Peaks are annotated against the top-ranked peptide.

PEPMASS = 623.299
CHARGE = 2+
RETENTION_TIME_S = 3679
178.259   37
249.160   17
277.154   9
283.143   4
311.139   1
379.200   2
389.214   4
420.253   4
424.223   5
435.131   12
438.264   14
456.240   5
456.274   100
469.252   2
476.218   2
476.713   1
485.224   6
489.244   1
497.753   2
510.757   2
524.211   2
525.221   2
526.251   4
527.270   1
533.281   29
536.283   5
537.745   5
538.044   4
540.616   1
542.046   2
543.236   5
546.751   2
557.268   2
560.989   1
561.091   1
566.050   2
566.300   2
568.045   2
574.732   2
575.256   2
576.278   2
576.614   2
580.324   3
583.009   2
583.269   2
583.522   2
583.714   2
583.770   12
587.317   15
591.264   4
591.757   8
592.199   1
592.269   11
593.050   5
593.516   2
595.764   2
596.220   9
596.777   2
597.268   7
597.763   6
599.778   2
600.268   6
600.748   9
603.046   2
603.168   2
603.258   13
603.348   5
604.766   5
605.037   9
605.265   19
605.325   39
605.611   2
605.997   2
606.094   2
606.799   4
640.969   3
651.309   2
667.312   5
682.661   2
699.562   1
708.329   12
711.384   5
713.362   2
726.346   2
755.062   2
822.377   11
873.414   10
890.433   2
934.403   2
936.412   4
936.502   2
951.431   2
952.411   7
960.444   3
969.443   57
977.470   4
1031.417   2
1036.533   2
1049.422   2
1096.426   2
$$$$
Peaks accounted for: 249.160 a2; 277.154 b2; 389.214 y3; 424.223 b3; 476.218 y8-H2O++; 476.713 y8-NH3++; 485.224 y8++; 536.283 y4; 651.309 y5; 708.329 y6; 822.377 y7; 951.431 y8-H2O; 952.411 y8-NH3; 969.443 y8
Candidate sequences:
#1 YIFNGDFVDR (secure, 99%)
Modified residues: none
Elemental formula: C58H80N14O17
Matched intensity: 21%
Bonds covered: 6 of 9
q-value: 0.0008
Protein match: Serine/threonine-protein phosphatase 5 (PPP5C, P53041)
Position in protein: 266-275
Species: Homo sapiens

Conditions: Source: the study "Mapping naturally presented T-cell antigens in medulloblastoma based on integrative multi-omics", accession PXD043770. The sample is from Homo sapiens. Experimental condition: material: brain tumor tissue; clinical group: medulloblastoma; extract: HLA class I immunoprecipitation (W6/32). No digest: the peptides were measured without adding a protease. Mass spectrometer: Orbitrap Fusion Lumos. Fragmentation method: CID.